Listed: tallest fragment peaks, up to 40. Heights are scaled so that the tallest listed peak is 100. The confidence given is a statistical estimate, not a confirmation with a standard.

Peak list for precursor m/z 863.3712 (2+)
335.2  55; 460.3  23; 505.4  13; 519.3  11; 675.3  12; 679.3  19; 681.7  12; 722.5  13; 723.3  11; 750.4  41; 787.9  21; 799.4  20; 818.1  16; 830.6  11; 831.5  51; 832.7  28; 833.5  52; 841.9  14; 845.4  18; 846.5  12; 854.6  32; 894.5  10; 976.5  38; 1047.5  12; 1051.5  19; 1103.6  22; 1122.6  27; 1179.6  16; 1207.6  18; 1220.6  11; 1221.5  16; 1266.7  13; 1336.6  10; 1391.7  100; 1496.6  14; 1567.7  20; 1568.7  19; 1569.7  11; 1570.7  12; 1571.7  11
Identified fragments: y2 335.2; y6 675.3; y9 976.5; y10 1047.5; y11 1207.6; y12 1336.6; b2 519.3; b3 679.3; b4 750.4; b7 1051.5; b8 1122.6; b9 1179.6; b11 1391.7; a4 722.5; prec-H2O^2 854.6
Best match: (+229.16)-C(+57.02)EC(+57.02)APGFAGPDC(+57.02)R
Est. probability: 99%
Other possibilities: none found
Mods: a TMT 6/10/11-plex tag on the N-terminus, carbamidomethylation on C1, carbamidomethylation on C3 and carbamidomethylation on C12 | Formula: C67[13C]4H109N20[15N]O23S3 | Backbone bonds with an ion: 8 of 12

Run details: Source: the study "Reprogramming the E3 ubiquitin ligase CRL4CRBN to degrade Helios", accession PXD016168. The sample was sourced from Homo sapiens. Digestion was done with trypsin. MS instrument: Orbitrap Fusion Lumos | fragmentation: CID. Expect fragment mass errors of up to 0.5 m/z.